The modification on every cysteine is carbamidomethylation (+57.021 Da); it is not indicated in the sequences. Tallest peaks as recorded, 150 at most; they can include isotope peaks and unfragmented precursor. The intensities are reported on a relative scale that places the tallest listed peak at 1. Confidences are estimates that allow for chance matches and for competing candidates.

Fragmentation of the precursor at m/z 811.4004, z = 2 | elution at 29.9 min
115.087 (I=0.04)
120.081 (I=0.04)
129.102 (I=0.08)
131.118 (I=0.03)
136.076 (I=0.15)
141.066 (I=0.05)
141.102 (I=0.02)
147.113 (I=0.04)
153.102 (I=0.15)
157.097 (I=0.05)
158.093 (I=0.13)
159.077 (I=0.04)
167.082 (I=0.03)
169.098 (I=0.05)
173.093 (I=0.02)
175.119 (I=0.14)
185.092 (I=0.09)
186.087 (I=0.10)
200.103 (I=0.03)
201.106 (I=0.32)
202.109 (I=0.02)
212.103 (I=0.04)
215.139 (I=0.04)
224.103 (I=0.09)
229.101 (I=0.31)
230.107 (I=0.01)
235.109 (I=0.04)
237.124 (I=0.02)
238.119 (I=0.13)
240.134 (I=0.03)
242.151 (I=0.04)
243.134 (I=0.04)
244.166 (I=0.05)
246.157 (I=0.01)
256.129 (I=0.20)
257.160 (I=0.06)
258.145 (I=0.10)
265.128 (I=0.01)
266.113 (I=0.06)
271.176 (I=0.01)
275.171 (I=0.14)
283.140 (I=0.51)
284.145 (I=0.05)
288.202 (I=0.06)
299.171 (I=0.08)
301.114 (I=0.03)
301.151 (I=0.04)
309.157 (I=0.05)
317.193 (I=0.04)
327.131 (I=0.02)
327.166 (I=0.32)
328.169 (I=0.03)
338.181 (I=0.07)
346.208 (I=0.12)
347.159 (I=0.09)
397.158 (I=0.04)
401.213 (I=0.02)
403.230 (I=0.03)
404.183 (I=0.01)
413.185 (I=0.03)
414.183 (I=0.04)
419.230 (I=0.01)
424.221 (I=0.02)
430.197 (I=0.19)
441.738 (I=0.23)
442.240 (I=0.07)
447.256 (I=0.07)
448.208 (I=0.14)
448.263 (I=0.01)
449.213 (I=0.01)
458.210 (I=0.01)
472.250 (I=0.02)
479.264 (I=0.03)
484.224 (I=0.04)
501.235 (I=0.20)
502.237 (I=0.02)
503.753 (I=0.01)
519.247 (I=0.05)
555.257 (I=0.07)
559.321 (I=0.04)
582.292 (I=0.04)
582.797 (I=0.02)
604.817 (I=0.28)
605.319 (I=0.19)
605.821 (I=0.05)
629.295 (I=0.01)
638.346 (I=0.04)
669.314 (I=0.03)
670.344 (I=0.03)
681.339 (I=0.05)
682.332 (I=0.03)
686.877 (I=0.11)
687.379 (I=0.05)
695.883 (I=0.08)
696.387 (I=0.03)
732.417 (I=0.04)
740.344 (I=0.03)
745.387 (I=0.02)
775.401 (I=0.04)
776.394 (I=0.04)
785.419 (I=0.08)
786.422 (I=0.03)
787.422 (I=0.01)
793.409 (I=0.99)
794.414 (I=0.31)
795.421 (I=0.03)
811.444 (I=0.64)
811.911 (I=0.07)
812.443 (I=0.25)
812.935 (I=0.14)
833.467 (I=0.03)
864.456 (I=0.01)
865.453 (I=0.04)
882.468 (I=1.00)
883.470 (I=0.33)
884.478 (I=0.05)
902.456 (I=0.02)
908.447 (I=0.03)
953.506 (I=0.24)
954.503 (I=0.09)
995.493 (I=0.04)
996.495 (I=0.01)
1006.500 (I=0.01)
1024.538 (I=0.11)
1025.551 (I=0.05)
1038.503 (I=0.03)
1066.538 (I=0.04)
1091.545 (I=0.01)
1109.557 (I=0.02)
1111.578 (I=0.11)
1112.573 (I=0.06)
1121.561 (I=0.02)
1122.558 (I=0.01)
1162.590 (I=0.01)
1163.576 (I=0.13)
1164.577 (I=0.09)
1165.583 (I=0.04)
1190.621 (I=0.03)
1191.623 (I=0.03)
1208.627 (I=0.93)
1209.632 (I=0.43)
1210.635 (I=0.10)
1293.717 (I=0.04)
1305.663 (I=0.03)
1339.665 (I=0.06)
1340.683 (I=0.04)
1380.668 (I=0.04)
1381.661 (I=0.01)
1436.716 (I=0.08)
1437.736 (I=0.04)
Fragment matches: y1 = 175.12; y2 = 246.16; y3 = 317.19; y5 = 559.32; y7 = 785.42; y8 = 882.47; y8^2 = 441.74; y9 = 953.51; y10 = 1024.54; y11 = 1111.58; y12 = 1208.63; y12^2 = 604.82; y13 = 1339.67; y13^2 = 670.34; y14 = 1436.72; b2 = 186.09; b3 = 283.14; b4 = 414.18; b8 = 740.34; y8-18 = 864.46; y12-18 = 1190.62; b3-18 = 265.13; b3-17 = 266.11; b4-17 = 397.16; a2 = 158.09; internal SA-18 = 141.07; internal AP-28 = 141.10; internal PS-28 = 157.10; internal SA = 159.08; internal PS-18 = 167.08; internal AP = 169.10; internal PS = 185.09; internal PM-28 = 201.11; internal EI-28 = 215.14; internal PM = 229.10; internal PSA-18 = 238.12; internal AAP = 240.13; internal EI = 243.13; internal PSA = 256.13; internal PSAA = 327.17; internal PMPS = 413.19; internal PSAAP = 424.22; internal PMPSA = 484.22; internal PMPSAA = 555.26; internal PM-28+i = 202.11; internal PM+i = 230.11; b3+i = 284.15; internal PSAA+i = 328.17; y8^2+i = 442.24; y12^2+i = 605.32; y12^2+2i = 605.82; y7+i = 786.42; y7+2i = 787.42; y8+i = 883.47; y8+2i = 884.48; y9+i = 954.50; y11+i = 1112.57; y12-18+i = 1191.62; y12+i = 1209.63; y12+2i = 1210.64
Matches:
1. NAPMPSAAPPEIEAAR | very strong, 99%
PTMs: none | Monoisotopic mass: 1620.7930 Da | Mass error: -4.2 ppm | Backbone bonds with an ion: 12 of 15 | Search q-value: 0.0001 | Protein match: Uncharacterized protein (MXAN_0584, Q1DES1) | Position in protein: 501-516 | Order not fixed by the main ion series: N1-A2, P10-E11, I12-E13

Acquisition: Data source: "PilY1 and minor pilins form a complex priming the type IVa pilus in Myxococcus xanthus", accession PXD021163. Sample from Myxococcus xanthus DK 1622. The sample: strain: DK1622 derivative. The protease used was trypsin. MS instrument: Q Exactive.